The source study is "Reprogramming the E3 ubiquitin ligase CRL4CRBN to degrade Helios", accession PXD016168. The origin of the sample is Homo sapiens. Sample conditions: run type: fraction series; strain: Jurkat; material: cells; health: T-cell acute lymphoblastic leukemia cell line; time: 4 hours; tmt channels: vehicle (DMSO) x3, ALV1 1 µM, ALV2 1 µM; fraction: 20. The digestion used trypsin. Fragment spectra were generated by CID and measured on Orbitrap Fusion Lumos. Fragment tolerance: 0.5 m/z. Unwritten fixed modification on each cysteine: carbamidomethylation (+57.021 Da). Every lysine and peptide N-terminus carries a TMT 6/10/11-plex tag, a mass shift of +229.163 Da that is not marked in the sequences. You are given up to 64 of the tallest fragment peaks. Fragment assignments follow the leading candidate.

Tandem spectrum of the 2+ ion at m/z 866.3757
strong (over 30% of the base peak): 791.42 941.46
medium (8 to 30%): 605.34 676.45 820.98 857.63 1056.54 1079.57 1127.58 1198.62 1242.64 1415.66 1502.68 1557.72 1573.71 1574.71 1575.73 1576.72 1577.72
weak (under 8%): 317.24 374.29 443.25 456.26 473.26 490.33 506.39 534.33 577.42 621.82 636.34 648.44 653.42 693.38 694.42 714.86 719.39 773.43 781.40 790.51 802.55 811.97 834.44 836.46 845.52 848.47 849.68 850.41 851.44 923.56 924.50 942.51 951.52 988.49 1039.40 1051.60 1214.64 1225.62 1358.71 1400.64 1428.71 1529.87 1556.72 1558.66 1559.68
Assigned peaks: 490.33 is y3, 653.42 is y4, 781.40 is y5, 941.46 is y6, 1056.54 is y7, 1127.58 is y8, 1198.62 is y9, 1358.71 is y10, 1415.66 is y11, 317.24 is b1, 374.29 is b2, 534.33 is b3, 605.34 is b4, 676.45 is b5, 791.42 is b6, 951.52 is b7, 1079.57 is b8, 1242.64 is b9, 1428.71 is b10, 1557.72 is b11, 473.26 is y3-NH3, 636.34 is y4-NH3, 924.50 is y6-NH3, 773.43 is b6-H2O, 1225.62 is b9-NH3, 506.39 is a3, 577.42 is a4, 648.44 is a5, 1214.64 is a9, 857.63 is parent-H2O++, 942.51 is y6 iso1, 1558.66 is b11 iso1
Possible sequences:
1. SGCAADCQYWER [99%]
PTMs: only the fixed ones | Precursor error: +1.4 ppm | Intensity explained: 73% | Protein match: Proteasome subunit beta type-8 (PSMB8, P28062) | Location: 118-129 | Observed mass: 1730.737 Da | Termini: one end was not made by the enzyme